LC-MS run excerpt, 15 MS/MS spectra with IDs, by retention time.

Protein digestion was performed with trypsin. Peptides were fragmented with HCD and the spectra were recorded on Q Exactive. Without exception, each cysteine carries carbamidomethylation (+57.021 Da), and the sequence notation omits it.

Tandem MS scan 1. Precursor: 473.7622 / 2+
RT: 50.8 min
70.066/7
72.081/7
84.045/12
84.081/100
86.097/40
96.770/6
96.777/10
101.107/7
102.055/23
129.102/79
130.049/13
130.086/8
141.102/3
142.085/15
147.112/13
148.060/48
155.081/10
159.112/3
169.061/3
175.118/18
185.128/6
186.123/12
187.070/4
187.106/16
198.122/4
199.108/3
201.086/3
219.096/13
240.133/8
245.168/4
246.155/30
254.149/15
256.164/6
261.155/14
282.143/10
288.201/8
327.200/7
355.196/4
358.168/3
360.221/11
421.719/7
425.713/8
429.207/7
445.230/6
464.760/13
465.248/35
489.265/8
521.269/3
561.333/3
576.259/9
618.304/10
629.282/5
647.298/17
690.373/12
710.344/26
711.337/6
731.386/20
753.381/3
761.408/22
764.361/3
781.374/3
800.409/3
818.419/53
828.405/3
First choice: KSIEEVGGK
ID confidence: confident, 99%
Calculated mass: 945.5131 Da
Mass error: -3.4 ppm
Share of listed intensity explained: 55%
Cleavages seen: 7 of 8
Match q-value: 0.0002
Measured neutral mass: 945.510 Da
Annotated peaks: immonium K-NH3 (84.081) | y1-H2O (129.102) | y8 (818.419) | immonium L/I (86.097) | precursor-NH3++ (465.248) | immonium E (102.055) | y7 (731.386) | y2-NH3 (187.106) | y3 (261.155) | y1 (147.112) | precursor-H2O++ (464.760) | y2-H2O (186.123) | immonium E-H2O (84.045) | y4 (360.221) | y6 (618.304) | y5 (489.265) | y1-NH3 (130.086) | immonium V (72.081) | a1 (101.107) | b2-H2O (198.122) | b8 (800.409) | b2-NH3 (199.108)

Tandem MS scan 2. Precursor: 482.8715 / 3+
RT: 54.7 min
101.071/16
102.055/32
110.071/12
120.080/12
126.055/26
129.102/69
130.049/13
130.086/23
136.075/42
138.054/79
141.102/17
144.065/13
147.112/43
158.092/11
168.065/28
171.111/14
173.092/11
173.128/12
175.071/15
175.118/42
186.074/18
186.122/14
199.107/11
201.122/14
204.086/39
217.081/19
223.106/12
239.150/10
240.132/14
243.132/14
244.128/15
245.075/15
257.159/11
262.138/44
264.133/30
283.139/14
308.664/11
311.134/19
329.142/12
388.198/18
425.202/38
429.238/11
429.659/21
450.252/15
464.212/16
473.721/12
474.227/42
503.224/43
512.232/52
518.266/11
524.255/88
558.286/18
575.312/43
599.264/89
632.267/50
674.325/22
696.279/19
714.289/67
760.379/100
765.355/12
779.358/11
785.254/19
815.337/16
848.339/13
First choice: KQMDETDSSYDK
ID confidence: confident, 99%
Calculated mass: 1445.5980 Da
Mass error: -3.7 ppm
Share of listed intensity explained: 43%
Cleavages seen: 10 of 11
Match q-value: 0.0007
Measured neutral mass: 1445.593 Da
Annotated peaks: y5 (599.264) | y1-H2O (129.102) | y6 (714.289) | y4 (512.232) | b5 (632.267) | y2 (262.138) | b4 (503.224) | y1 (147.112) | immonium Y (136.075) | y3 (425.202) | immonium E (102.055) | y1-NH3 (130.086) | y6-H2O (696.279) | b3 (388.198) | y7 (815.337) | immonium Q (101.071) | y2-H2O (244.128) | b2-NH3 (240.132) | b7 (848.339) | b2-H2O++ (120.080) | b2 (257.159) | b2-H2O (239.150)

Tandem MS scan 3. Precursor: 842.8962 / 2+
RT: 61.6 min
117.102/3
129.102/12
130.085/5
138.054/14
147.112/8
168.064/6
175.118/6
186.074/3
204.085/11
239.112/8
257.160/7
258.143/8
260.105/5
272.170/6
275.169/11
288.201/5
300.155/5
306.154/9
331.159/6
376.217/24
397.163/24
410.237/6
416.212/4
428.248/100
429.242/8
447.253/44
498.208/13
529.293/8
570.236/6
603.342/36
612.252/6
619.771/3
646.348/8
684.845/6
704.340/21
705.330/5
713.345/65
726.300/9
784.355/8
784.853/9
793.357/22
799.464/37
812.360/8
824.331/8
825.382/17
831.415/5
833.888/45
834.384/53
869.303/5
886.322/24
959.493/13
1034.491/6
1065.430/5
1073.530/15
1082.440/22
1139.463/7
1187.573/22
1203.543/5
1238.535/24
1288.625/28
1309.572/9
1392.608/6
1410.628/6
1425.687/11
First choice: VCHTNNCPVGVATQK
ID confidence: confident, 99%
Calculated mass: 1683.7821 Da
Mass error: -2.5 ppm
Share of listed intensity explained: 74%
Cleavages seen: 13 of 14
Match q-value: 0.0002
Measured neutral mass: 1683.778 Da
Annotated peaks: y13++ (713.345) | precursor-NH3++ (834.384) | precursor-H2O++ (833.888) | y4 (447.253) | y8 (799.464) | y6 (603.342) | y12 (1288.625) | b3 (397.163) | y3 (376.217) | b11 (1238.535) | b7 (886.322) | b9 (1082.440) | y14++ (793.357) | y11 (1187.573) | y13-H2O++ (704.340) | y10 (1073.530) | b4 (498.208) | y9 (959.493) | y1-H2O (129.102) | y13 (1425.687) | y2 (275.169) | b12 (1309.572) | y14-NH3++ (784.853) | b6 (726.300) | y5-NH3 (529.293) | y4-H2O (429.242) | internal-HT (239.112) | y1 (147.112) | y2-NH3 (258.143) | y14-H2O++ (784.355) | y2-H2O (257.160) | b10 (1139.463) | b5 (612.252) | b10++ (570.236) | b13-H2O (1392.608) | b13 (1410.628) | b2 (260.105) | b7-NH3 (869.303) | y1-NH3 (130.085) | b9-NH3 (1065.430) | b11++ (619.771)

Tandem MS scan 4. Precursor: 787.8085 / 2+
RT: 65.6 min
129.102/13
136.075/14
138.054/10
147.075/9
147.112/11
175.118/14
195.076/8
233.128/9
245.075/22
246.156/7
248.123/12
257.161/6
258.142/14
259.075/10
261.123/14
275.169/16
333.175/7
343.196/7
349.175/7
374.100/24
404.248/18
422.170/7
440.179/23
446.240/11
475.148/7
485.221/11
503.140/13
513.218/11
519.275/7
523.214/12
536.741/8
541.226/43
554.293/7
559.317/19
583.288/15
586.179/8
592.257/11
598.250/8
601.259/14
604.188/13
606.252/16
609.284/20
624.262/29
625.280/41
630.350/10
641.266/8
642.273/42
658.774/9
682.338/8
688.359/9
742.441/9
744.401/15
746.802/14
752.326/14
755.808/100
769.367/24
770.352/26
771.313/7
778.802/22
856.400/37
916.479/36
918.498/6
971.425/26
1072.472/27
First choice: [Gln->pyro-Glu]-QM[Oxidation]DETDSSYDKEK
ID confidence: confident, 99%
Calculated mass: 1573.6090 Da
Mass error: -4.2 ppm
Share of listed intensity explained: 42%
Cleavages seen: 10 of 12
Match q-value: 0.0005
Measured neutral mass: 1573.602 Da
Annotated peaks: precursor-CH4SO++ (755.808) | y7 (856.400) | y9 (1072.472) | y8 (971.425) | y6 (769.367) | b3 (374.100) | precursor-H2O++ (778.802) | y3 (404.248) | immonium Y (136.075) | y10++ (601.259) | y2-H2O (258.142) | y1-H2O (129.102) | b4 (503.140) | b5 (604.188) | y10-H2O++ (592.257) | y1 (147.112) | b2 (259.075) | y11++ (658.774) | y5 (682.338) | b2-CH4SO (195.076) | y9++ (536.741) | b5-H2O (586.179) | y4 (519.275) | a4 (475.148)

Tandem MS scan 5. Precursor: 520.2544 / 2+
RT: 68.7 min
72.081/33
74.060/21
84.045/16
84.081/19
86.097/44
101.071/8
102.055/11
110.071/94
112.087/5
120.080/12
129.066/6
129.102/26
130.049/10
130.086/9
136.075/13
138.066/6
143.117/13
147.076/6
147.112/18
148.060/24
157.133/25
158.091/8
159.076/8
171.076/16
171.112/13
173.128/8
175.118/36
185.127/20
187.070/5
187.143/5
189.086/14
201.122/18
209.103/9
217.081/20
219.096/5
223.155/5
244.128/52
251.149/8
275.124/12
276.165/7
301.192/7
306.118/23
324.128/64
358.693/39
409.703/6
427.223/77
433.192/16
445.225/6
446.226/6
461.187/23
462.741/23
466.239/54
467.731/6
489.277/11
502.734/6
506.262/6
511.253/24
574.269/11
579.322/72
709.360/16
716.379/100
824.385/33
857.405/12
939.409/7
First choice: DAHHLGFSR
ID confidence: confident, 99%
Calculated mass: 1038.4995 Da
Mass error: -5.1 ppm
Share of listed intensity explained: 60%
Cleavages seen: 6 of 8
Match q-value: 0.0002
Measured neutral mass: 1038.494 Da
Annotated peaks: y6 (716.379) | immonium H (110.071) | y7++ (427.223) | y5 (579.322) | b3 (324.128) | y4 (466.239) | immonium L/I (86.097) | y6++ (358.693) | y1 (175.118) | precursor-H2O++ (511.253) | y8++ (462.741) | b3-H2O (306.118) | b4 (461.187) | a4 (433.192) | internal-LG (171.112) | internal-LG-CO (143.117) | internal-HH (275.124) | immonium F (120.080) | b5 (574.269) | internal-AH (209.103) | internal-HL (251.149) | a2 (159.076) | y1-NH3 (158.091) | internal-HHLG (445.225) | internal-HL-CO (223.155) | b2 (187.070) | immonium R-NH3 (112.087)

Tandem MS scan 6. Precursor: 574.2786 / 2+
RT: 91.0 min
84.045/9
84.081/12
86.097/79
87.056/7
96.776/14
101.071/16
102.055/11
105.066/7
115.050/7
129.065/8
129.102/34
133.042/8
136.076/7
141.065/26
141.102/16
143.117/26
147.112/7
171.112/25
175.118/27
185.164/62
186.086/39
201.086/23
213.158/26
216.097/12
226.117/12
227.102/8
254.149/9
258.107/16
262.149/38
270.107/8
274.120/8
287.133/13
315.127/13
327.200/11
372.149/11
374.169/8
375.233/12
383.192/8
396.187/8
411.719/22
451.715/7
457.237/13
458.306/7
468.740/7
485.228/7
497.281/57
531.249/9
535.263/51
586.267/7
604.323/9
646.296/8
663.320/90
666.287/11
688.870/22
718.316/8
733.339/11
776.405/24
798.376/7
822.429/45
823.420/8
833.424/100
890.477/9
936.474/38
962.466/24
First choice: GGAEGIQCLSR
ID confidence: confident, 99%
Calculated mass: 1146.5452 Da
Mass error: -2.2 ppm
Share of listed intensity explained: 55%
Cleavages seen: 9 of 10
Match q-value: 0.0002
Measured neutral mass: 1146.543 Da
Annotated peaks: y7 (833.424) | y5 (663.320) | immonium L/I (86.097) | y4 (535.263) | b3 (186.086) | y2 (262.149) | y1 (175.118) | internal-GI-CO (143.117) | internal-GI (171.112) | y6 (776.405) | y8 (962.466) | internal-AE (201.086) | immonium Q (101.071) | internal-GAE (258.107) | b4 (315.127) | a6 (457.237) | a4 (287.133) | y3 (375.233) | b5 (372.149) | immonium E (102.055) | immonium E-H2O (84.045) | y5-NH3 (646.296) | internal-GA (129.065) | internal-CL (274.120) | immonium C(cam) (133.042) | a2 (87.056) | b2 (115.050) | b6 (485.228)

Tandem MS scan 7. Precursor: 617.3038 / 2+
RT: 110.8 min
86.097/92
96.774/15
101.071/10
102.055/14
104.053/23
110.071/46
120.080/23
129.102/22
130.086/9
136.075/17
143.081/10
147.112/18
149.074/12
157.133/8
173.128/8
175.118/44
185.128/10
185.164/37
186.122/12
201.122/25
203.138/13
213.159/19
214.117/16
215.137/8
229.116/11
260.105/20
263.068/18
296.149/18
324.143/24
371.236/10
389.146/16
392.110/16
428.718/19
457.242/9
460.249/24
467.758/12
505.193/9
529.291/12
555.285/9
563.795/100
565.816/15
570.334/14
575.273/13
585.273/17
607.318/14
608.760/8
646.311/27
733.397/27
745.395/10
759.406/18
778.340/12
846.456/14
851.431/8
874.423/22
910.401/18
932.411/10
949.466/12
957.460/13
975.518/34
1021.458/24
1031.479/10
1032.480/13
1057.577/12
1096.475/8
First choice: VIM[Oxidation]DLADGEVR
ID confidence: probable, 90%
Calculated mass: 1232.6071 Da
Mass error: -11.4 ppm
Share of listed intensity explained: 29%
Cleavages seen: 6 of 10
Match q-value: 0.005
Measured neutral mass: 1232.593 Da
Annotated peaks: immonium L/I (86.097) | y1 (175.118) | a2 (185.164) | y6 (646.311) | y4 (460.249) | y9 (1021.458) | immonium M (104.053) | y8 (874.423) | b2 (213.159) | immonium E (102.055) | y5 (575.273) | y9-CH4SO (957.460)

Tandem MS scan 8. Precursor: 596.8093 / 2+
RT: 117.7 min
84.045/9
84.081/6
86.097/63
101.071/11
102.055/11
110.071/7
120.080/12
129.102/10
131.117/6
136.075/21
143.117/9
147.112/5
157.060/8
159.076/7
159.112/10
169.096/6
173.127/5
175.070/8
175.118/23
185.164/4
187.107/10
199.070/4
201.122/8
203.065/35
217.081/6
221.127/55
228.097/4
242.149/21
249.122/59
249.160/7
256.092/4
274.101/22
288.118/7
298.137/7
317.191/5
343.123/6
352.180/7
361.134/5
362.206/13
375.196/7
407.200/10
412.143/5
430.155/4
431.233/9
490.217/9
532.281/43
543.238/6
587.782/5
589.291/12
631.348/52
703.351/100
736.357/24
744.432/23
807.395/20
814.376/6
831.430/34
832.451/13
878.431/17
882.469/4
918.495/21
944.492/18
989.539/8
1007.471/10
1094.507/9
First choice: TFIQPTQAMR
ID confidence: probable, 90%
Calculated mass: 1191.6070 Da
Mass error: -2.5 ppm
Share of listed intensity explained: 41%
Cleavages seen: 4 of 9
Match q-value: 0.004
Measured neutral mass: 1191.604 Da
Annotated peaks: y6 (703.351) | immonium L/I (86.097) | b2 (249.122) | a2 (221.127) | y1 (175.118) | internal-IQ (242.149) | y8 (944.492) | b3 (362.206) | immonium F (120.080) | immonium Q (101.071) | y7-H2O++ (407.200) | immonium Q-NH3 (84.045) | y6++ (352.180) | y7-NH3 (814.376)

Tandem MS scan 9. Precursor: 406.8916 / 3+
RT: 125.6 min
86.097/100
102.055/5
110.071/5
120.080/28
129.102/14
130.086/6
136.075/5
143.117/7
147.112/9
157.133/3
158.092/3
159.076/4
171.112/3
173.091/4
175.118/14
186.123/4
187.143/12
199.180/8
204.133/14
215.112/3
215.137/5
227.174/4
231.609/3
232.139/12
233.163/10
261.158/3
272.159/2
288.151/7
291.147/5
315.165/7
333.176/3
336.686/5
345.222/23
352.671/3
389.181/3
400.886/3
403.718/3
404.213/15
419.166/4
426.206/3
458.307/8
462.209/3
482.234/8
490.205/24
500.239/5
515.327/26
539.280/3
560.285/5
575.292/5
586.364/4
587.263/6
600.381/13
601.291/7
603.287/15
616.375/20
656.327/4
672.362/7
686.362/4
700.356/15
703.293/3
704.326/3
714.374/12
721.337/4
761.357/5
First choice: M[Oxidation]RDAITGLIGR
ID confidence: confident, 99%
Calculated mass: 1217.6550 Da
Mass error: -1.7 ppm
Share of listed intensity explained: 55%
Cleavages seen: 8 of 10
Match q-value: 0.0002
Measured neutral mass: 1217.653 Da
Annotated peaks: immonium L/I (86.097) | y5 (515.327) | b4 (490.205) | y3 (345.222) | y6 (616.375) | b5 (603.287) | y1 (175.118) | internal-IT-CO (187.143) | y2 (232.139) | y4 (458.307) | internal-LI-CO (199.180) | internal-GL-CO (143.117) | b7 (761.357) | internal-IT (215.137) | a5 (575.292) | internal-LI (227.174) | internal-TG (159.076) | b3 (419.166) | b6++ (352.671) | b4-CH4SO (426.206) | a4 (462.209) | internal-GL (171.112) | y1-NH3 (158.092) | precursor-H2O+++ (400.886) | y2-NH3 (215.112) | internal-ITG (272.159)

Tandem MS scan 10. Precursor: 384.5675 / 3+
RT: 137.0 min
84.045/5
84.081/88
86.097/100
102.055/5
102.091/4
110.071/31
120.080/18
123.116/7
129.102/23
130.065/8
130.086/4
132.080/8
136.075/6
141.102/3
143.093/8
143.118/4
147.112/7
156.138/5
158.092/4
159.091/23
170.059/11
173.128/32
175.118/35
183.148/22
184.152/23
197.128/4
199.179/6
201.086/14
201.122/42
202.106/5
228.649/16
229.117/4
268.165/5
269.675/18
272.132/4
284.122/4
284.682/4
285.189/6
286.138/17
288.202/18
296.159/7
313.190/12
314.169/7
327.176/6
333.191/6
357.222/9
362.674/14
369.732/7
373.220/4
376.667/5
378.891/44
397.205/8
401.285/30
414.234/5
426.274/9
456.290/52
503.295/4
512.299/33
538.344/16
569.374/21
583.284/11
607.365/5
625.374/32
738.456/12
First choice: KGDLLSHLIR
ID confidence: confident, 99%
Calculated mass: 1150.6822 Da
Mass error: -1.4 ppm
Share of listed intensity explained: 60%
Cleavages seen: 8 of 9
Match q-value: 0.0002
Measured neutral mass: 1150.681 Da
Annotated peaks: immonium L/I (86.097) | immonium K-NH3 (84.081) | precursor-NH3+++ (378.891) | internal-LS (201.122) | y1 (175.118) | y9++ (512.299) | y5 (625.374) | internal-LS-CO (173.128) | immonium H (110.071) | y3 (401.285) | y4++ (269.675) | y2 (288.202) | internal-GDL (286.138) | y4 (538.344) | y5++ (313.190) | y6 (738.456) | y7++ (426.274) | b4-NH3 (397.205) | y6++ (369.732) | b4 (414.234) | y5-H2O (607.365) | b3-NH3 (284.122) | y9-H2O++ (503.295) | y1-NH3 (158.092) | internal-DL (229.117)

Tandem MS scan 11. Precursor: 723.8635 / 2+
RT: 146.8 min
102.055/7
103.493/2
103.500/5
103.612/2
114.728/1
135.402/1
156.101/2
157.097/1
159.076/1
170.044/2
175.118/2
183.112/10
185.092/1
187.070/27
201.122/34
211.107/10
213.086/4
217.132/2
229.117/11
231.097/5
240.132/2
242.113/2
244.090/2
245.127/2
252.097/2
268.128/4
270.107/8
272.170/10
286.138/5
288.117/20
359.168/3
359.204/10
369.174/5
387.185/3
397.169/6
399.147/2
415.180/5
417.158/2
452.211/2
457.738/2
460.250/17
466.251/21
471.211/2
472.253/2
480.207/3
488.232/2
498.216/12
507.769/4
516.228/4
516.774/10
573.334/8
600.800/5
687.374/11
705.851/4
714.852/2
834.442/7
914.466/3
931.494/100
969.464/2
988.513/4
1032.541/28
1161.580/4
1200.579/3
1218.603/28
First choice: EVGETPFNITSPR
ID confidence: confident, 99%
Calculated mass: 1445.7151 Da
Mass error: -1.8 ppm
Share of listed intensity explained: 89%
Cleavages seen: 11 of 12
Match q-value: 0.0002
Measured neutral mass: 1445.712 Da
Annotated peaks: y8 (931.494) | a2 (201.122) | y9 (1032.541) | y11 (1218.603) | internal-GE (187.070) | y8++ (466.251) | internal-GET (288.117) | y4 (460.250) | b5-H2O (498.216) | y6 (687.374) | b2 (229.117) | b2-H2O (211.107) | y2 (272.170) | y3 (359.204) | y9++ (516.774) | internal-GET-H2O (270.107) | y5 (573.334) | y7 (834.442) | a1 (102.055) | b4-H2O (397.169) | internal-ET (231.097) | b3 (286.138) | y11-H2O++ (600.800) | b4 (415.180) | y9-H2O++ (507.769) | y10 (1161.580) | b5 (516.228) | b3-H2O (268.128) | internal-ET-H2O (213.086) | a4 (387.185) | y8-NH3 (914.466) | internal-PFN (359.168) | internal-PF-CO (217.132) | internal-PF (245.127) | y1 (175.118) | precursor-H2O++ (714.852) | b9-H2O (969.464) | a5 (488.232) | internal-PFNI (472.253) | y8-NH3++ (457.738) | internal-GE-CO (159.076) | internal-VG (157.097) | internal-SP (185.092)

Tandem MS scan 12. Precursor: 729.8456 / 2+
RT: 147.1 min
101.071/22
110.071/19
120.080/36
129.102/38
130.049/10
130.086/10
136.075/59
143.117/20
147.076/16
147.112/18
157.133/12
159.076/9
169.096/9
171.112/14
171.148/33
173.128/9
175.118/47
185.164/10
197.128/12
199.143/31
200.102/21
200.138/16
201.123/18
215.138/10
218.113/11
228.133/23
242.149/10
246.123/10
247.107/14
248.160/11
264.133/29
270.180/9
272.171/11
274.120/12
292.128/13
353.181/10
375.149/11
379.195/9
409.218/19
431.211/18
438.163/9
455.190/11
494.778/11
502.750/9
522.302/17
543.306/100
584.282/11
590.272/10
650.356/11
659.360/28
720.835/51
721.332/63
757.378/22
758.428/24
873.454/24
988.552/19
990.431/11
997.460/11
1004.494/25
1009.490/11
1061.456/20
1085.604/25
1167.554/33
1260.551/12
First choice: QYYMDVHIAYR
ID confidence: confident, 99%
Calculated mass: 1457.6762 Da
Mass error: +0.3 ppm
Share of listed intensity explained: 41%
Cleavages seen: 8 of 10
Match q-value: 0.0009
Measured neutral mass: 1457.677 Da
Annotated peaks: precursor-NH3++ (721.332) | immonium Y (136.075) | precursor-H2O++ (720.835) | y1 (175.118) | y9 (1167.554) | a2 (264.133) | y5 (659.360) | y8 (1004.494) | y6 (758.428) | y7 (873.454) | a1 (101.071) | immonium H (110.071) | y3 (409.218) | y4 (522.302) | b2 (292.128) | b2-H2O (274.120) | b3 (455.190) | y9++ (584.282) | b3-NH3 (438.163) | y8++ (502.750)

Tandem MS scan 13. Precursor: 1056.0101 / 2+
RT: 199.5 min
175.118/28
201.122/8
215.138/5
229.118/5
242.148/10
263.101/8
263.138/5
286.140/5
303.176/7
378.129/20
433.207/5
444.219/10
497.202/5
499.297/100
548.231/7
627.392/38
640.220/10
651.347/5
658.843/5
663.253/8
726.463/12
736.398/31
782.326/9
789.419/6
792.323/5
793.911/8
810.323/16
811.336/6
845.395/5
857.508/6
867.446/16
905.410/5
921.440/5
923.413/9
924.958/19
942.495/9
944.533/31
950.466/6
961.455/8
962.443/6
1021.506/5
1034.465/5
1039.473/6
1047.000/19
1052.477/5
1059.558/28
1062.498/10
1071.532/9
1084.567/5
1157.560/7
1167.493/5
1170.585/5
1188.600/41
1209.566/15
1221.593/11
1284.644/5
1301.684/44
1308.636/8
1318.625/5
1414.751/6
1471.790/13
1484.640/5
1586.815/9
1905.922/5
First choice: FDDFDGLLDDSMIKPVQR
ID confidence: confident, 99%
Calculated mass: 2110.0041 Da
Mass error: +0.7 ppm
Share of listed intensity explained: 60%
Cleavages seen: 10 of 17
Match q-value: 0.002
Measured neutral mass: 2110.006 Da
Annotated peaks: y4 (499.297) | y11 (1301.684) | y10 (1188.600) | y5 (627.392) | y13++ (736.398) | y1 (175.118) | b3 (378.129) | precursor-H2O++ (1047.000) | y16++ (924.958) | b7 (810.323) | y15++ (867.446) | y13 (1471.790) | b5 (640.220) | y14 (1586.815) | b8 (923.413) | internal-LD-CO (201.122) | y14++ (793.911) | b2 (263.101) | y2 (303.176) | b7-H2O (792.323) | y10-H2O (1170.585) | internal-FDGL (433.207) | y11++ (651.347) | internal-LD (229.118) | internal-DGL (286.140)

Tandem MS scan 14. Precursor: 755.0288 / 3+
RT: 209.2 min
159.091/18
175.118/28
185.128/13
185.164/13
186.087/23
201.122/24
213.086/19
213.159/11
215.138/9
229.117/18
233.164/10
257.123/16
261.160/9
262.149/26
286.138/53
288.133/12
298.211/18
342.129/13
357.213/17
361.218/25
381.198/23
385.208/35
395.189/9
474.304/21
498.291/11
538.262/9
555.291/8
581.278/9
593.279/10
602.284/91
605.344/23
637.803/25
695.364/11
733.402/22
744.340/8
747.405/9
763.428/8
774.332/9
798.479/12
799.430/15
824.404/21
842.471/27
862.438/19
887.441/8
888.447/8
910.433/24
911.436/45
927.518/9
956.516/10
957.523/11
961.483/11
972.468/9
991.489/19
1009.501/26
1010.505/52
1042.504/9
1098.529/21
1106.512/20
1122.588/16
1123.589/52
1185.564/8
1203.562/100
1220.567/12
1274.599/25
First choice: GQAQGLTWFAPDEEQMLVSR
ID confidence: confident, 99%
Calculated mass: 2262.0739 Da
Mass error: -4.1 ppm
Share of listed intensity explained: 52%
Cleavages seen: 15 of 19
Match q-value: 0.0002
Measured neutral mass: 2262.065 Da
Annotated peaks: y10 (1203.562) | y10++ (602.284) | y15++ (911.436) | y1 (175.118) | y2 (262.149) | y11 (1274.599) | y3 (361.218) | y11++ (637.803) | y5 (605.344) | b2 (186.087) | y6 (733.402) | b8-H2O (824.404) | y4 (474.304) | y9 (1106.512) | y7 (862.438) | internal-PD (213.086) | y8 (991.489) | immonium W (159.091) | b3 (257.123) | internal-PDE (342.129) | internal-LV-CO (185.164) | internal-TW (288.133) | internal-LV (213.159) | y10-H2O++ (593.279) | b10-H2O (1042.504) | b6-NH3 (538.262) | internal-LT (215.138) | b6 (555.291)

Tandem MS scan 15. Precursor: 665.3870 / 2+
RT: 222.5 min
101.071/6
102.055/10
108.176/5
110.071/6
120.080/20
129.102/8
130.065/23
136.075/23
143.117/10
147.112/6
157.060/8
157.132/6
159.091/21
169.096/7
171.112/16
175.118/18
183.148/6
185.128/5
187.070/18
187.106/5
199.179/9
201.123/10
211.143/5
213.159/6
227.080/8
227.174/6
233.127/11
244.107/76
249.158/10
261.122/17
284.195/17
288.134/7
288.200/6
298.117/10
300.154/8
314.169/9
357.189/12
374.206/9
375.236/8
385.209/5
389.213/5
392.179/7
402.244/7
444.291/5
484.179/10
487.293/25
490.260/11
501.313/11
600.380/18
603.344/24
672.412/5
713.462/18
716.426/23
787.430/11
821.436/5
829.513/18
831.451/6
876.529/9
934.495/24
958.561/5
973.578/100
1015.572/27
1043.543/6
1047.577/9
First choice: WGLPYIVVGGLR
ID confidence: confident, 99%
Calculated mass: 1328.7605 Da
Mass error: -0.8 ppm
Share of listed intensity explained: 41%
Cleavages seen: 9 of 11
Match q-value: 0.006
Measured neutral mass: 1328.759 Da
Annotated peaks: y9 (973.578) | b2 (244.107) | y9++ (487.293) | immonium Y (136.075) | immonium W (159.091) | y1 (175.118) | y6 (600.380) | y7 (713.462) | b3 (357.189) | y5 (501.313) | y8 (876.529) | internal-LPY (374.206) | y4 (402.244) | y2 (288.200)